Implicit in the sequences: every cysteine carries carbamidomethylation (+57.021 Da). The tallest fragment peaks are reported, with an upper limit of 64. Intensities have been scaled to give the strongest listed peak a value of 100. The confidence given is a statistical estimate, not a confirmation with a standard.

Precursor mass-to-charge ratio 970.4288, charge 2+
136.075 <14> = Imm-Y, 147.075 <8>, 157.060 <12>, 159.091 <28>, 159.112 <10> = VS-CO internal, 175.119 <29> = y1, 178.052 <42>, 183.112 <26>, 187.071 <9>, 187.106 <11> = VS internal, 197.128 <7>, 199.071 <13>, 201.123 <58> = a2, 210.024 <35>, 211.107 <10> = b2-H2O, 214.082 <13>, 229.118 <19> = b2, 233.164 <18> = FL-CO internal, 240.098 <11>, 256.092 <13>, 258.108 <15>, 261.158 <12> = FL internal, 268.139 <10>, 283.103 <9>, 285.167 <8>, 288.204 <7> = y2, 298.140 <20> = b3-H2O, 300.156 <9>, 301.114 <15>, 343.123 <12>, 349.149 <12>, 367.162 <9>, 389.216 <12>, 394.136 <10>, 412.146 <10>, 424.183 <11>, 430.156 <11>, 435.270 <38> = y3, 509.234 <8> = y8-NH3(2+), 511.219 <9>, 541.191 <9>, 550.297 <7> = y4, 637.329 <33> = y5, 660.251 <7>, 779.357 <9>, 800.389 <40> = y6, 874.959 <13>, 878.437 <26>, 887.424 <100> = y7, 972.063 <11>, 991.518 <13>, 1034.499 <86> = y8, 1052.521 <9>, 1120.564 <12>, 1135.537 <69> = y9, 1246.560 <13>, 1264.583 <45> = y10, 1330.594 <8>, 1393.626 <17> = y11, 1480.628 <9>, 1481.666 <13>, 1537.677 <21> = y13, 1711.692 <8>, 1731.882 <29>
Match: EVSSGSEETFSYSDFLR
Probability: 0.99
Modifications: none
Formula: C84H122N20O33
Precursor error: -2.7 ppm
Intensity explained: 54%
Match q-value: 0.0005
Order taken from the database: E1-V2, G5-S6

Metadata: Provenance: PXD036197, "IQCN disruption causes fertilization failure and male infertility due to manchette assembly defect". The biological source of the sample is Mus musculus. The sample: strain: C57BL/6J; material: testis; time: 8 weeks of age; extract: calmodulin immunoprecipitation eluate. Protein cleavage by trypsin. What were the spectra measured on? Q Exactive HF. The software merged each recognised isotope cluster into one peak at charge 1.